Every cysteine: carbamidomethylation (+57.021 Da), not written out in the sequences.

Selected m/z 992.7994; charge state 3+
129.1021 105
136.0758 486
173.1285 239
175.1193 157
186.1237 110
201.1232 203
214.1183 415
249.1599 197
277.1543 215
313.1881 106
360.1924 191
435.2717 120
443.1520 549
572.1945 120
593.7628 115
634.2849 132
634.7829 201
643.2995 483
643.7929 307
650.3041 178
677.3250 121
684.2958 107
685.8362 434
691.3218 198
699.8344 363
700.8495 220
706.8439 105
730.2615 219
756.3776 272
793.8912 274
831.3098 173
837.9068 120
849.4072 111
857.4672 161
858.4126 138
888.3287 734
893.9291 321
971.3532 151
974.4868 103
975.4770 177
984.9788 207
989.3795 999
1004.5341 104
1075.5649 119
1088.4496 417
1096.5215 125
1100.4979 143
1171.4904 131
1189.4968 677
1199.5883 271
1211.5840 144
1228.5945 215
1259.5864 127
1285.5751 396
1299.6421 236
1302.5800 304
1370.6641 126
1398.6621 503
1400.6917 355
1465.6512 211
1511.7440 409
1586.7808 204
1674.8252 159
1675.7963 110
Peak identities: 443.1520: y4, 572.1945: y5 +E, 730.2615: y7 +SA, 831.3098: y8 +T, 888.3287: y9 +G, 989.3795: y10 +T, 1088.4496: y11 +V, 1189.4968: y12 +T, 1302.5800: y13 +L, 1465.6512: y14 +Y, 214.1183: b2 +VN, 313.1881: b3 +V, 1100.4979: b10, 1285.5751: b12 +QG, 1398.6621: b13 +I, 699.8344: b13++, 1511.7440: b14 +L, 756.3776: b14++, 837.9068: b15++ +Y, 1171.4904: y12-H2O, 634.2849: b12-H2O++, 634.7829: b12-NH3++, 691.3218: b13-NH3++, 186.1237: a2, 1370.6641: a13, 173.1285: internal TV-CO, 201.1232: internal TV, 249.1599: internal LY-CO, 277.1543: internal LY, 136.0758: Imm-Y
Top candidate: VNVNTGDREDQGILYLTVTGTSAEHGDD
Assignment confidence: 0.99
Modified residues: none; Molecular formula: C123H194N36O50; Theoretical neutral mass: 2975.3745 Da; Mass error: +0.6 ppm; Explained intensity: 59%; Observed mass: 2975.376 Da; Termini: one end was not made by the enzyme; Stretches of unproven order: V1-N2, N4-D10, Q11-G12, S22-A23, H25-D28

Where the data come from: Experimental condition: organism: Metallosphaera javensis and Candidatus Micrarchaeota ARM-1; material: whole cells; treatment: co-culture with symbiont ARM-1. The proteins had been digested by trypsin. The instrument in this experiment was Orbitrap Exploris 480; ions were fragmented by HCD.